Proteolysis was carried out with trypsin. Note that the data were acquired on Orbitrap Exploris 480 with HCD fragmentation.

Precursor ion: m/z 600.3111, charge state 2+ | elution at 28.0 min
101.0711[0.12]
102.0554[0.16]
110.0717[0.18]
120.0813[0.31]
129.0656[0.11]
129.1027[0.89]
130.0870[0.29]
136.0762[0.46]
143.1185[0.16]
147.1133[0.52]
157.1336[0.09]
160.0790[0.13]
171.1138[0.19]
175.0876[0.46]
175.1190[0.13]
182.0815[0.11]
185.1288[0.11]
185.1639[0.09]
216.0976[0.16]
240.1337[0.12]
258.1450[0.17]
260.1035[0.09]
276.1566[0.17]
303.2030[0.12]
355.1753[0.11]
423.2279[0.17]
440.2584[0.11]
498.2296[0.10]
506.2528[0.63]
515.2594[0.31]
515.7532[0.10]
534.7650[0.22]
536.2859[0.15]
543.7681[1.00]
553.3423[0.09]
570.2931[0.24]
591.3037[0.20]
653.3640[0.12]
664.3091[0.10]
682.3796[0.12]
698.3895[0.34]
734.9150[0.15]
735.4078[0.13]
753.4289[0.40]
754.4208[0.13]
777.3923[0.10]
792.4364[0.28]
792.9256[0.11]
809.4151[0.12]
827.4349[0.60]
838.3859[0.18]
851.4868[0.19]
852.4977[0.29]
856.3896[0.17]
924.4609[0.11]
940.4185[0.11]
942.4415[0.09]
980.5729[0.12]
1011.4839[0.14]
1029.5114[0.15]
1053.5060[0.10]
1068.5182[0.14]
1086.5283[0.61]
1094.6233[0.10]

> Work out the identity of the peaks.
{"147.11": "y(1)", "276.16": "y(2)", "423.23": "y(3)", "570.29": "y(4)", "698.39": "y(5)", "827.43": "y(6)", "1029.51": "y(7)", "515.26": "y(7)++", "1086.53": "y(8)", "543.77": "y(8)++", "171.11": "b(2)", "777.39": "b(6)", "924.46": "b(7)", "1053.51": "b(8)", "129.10": "y(1)-H2O", "130.09": "y(1)-NH3", "258.15": "y(2)-H2O", "809.42": "y(6)-H2O", "1011.48": "y(7)-H2O", "506.25": "y(7)-H2O++", "1068.52": "y(8)-H2O", "534.77": "y(8)-H2O++", "355.18": "b(3)-H2O", "143.12": "a(2)", "591.30": "precursor-H2O++", "260.10": "GW[Oxidation] internal", "102.06": "E immonium", "120.08": "F immonium"}

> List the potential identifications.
{"IGW[Oxidation]EKFFEK": "90%"}

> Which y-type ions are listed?
y1, y2, y3, y4, y5, y6, y7 and y8.

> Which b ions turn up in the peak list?
b2, b6, b7 and b8.